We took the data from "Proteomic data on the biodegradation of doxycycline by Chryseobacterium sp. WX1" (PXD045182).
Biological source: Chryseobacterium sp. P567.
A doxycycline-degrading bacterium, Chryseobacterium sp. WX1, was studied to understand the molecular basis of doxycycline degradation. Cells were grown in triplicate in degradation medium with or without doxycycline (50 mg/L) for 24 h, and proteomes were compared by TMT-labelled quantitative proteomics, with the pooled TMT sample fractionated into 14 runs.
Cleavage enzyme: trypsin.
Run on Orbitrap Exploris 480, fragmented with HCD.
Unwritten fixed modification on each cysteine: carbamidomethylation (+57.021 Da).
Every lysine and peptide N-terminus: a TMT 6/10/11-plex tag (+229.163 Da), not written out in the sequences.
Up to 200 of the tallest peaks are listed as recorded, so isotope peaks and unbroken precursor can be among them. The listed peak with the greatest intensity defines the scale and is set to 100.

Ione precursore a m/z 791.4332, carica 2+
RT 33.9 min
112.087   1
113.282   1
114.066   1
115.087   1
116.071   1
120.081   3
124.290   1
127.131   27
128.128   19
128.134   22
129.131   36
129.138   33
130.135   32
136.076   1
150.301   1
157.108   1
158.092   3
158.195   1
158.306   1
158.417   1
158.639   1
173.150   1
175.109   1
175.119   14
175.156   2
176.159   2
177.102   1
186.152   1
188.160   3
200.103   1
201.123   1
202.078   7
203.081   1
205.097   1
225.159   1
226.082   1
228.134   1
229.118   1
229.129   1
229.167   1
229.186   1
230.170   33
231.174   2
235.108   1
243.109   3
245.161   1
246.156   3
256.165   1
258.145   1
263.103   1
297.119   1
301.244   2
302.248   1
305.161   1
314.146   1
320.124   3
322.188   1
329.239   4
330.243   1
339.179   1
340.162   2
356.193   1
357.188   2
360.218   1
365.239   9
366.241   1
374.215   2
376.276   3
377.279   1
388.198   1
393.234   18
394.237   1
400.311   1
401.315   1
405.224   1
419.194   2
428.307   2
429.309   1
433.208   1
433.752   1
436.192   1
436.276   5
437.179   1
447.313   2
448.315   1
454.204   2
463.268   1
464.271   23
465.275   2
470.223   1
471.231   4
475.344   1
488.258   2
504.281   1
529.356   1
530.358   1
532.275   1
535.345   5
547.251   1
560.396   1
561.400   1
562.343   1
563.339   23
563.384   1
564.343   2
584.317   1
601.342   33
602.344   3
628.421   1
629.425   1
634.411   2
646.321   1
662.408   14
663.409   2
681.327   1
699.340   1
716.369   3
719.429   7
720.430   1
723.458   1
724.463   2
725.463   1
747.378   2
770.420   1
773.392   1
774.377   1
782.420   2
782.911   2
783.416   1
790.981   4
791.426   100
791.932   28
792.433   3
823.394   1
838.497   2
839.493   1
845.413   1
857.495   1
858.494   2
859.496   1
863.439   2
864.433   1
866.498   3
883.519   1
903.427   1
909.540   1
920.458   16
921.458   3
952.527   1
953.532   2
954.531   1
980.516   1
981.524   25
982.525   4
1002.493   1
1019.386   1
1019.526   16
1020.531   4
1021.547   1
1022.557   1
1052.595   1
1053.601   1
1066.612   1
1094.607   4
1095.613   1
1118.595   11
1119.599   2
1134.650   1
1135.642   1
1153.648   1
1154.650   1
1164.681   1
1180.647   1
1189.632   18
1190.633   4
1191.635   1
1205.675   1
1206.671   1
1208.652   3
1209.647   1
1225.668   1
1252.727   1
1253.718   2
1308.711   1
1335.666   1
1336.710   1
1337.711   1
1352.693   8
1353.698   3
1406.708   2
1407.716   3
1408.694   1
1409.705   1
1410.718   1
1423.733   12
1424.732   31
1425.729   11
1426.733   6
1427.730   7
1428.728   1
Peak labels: 112.087 (immonium R-NH3), 120.081 (immonium F), 127.131 (reporter ion), 128.128 (reporter ion), 128.134 (reporter ion), 129.131 (reporter ion), 129.138 (reporter ion), 130.135 (reporter ion), 136.076 (immonium Y), 157.108 (y1-H2O), 158.092 (y1-NH3), 175.119 (y1), 177.102 (int(GF-CO)), 200.103 (int(QA)), 201.123 (int(DI-CO)), 205.097 (int(GF)), 228.134 (int(IN)), 229.118 (int(DI)), 229.129 (y2-NH3), 230.170 (tag ion), 231.174 (tag ion 13C), 235.108 (int(FD-CO)), 243.109 (int(NQ)), 246.156 (y2), 256.165 (int(VVG)), 263.103 (int(FD)), 314.146 (int(NQA)), 320.124 (int(GFD)), 356.193 (int(INQ)), 357.188 (y3-NH3), 365.239 (a1), 366.241 (a1 13C), 374.215 (y3), 393.234 (b1), 394.237 (b1 13C), 419.194 (int(VGFD)), 433.208 (int(GFDI)), 436.276 (a2), 464.271 (b2), 465.275 (b2 13C), 471.231 (y4-NH3), 488.258 (y4), 535.345 (a3), 563.339 (b3), 564.343 (b3 13C), 584.317 (y5-NH3), 601.342 (y5), 602.344 (y5 13C), 634.411 (a4), 662.408 (b4), 663.409 (b4 13C), 699.340 (y6-NH3), 716.369 (y6), 719.429 (b5), 720.430 (b5 13C), 782.420 (prec-H2O²⁺), 838.497 (a6), 839.493 (a6 13C), 863.439 (y7), 866.498 (b6), 903.427 (y8-NH3), 920.458 (y8), 921.458 (y8 13C), 953.532 (a7), 954.531 (a7 13C), 981.524 (b7), 982.525 (b7 13C), 1002.493 (y9-NH3), 1019.526 (y9), 1020.531 (y9 13C), 1066.612 (a8), 1094.607 (b8), 1095.613 (b8 13C), 1118.595 (y10), 1119.599 (y10 13C), 1189.632 (y11), 1190.633 (y11 13C), 1191.635 (y11 13C2), 1208.652 (b9), 1209.647 (b9 13C), 1308.711 (a10), 1336.710 (b10), 1337.711 (b10 13C)
Best match: YAVVGFDINQAR, almost certain, 99%
Modified residues: only the fixed ones
Calculated mass: 1580.8514 Da
Bond coverage: 11 of 11
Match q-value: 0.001
From protein: Nucleotide sugar dehydrogenase (EU348_16750, A0A411DQT2)
Measured neutral mass: 1580.852 Da
Stretches of unproven order: none